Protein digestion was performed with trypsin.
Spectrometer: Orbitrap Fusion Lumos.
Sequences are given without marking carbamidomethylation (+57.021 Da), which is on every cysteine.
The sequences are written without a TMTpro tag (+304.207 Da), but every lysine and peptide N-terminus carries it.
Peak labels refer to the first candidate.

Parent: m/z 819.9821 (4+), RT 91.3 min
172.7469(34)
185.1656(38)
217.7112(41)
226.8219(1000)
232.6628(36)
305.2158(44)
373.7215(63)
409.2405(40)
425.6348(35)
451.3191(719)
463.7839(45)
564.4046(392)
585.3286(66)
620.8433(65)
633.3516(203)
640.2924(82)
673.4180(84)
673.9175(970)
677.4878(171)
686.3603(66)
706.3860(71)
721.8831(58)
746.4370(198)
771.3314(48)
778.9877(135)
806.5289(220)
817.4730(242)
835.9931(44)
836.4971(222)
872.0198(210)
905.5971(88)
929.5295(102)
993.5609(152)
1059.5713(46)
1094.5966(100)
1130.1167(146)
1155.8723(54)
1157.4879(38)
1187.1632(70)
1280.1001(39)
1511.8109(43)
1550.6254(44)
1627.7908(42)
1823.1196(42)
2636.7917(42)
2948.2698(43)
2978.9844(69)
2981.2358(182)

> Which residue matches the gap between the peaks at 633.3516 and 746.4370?
Delta = 113.0854; match: leucine or isoleucine (L/I) (residue mass 113.0841).

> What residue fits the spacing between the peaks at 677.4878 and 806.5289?
Between the peaks lies a gap of 129.0411, matching glutamate (E), for which the residue mass is 129.0426.

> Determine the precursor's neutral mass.
Neutral mass: 3275.899 Da; formula: (m/z − 1.00728) × 4.

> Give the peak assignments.
305.2158 [whole tag], 451.3191 [y1], 564.4046 [y2], 633.3516 [b4], 640.2924 [internal-PLDAN[Deamidated]Q], 673.9175 [b8++], 677.4878 [y3], 746.4370 [b5], 778.9877 [b10++], 806.5289 [y4], 817.4730 [b6], 836.4971 [b11++], 872.0198 [b12++], 905.5971 [y5], 929.5295 [b13++], 993.5609 [b14++], 1094.5966 [b16++], 1130.1167 [b17++]

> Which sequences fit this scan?
* AAEGIAPKPLDAN[Deamidated]QMAALVELLK	95%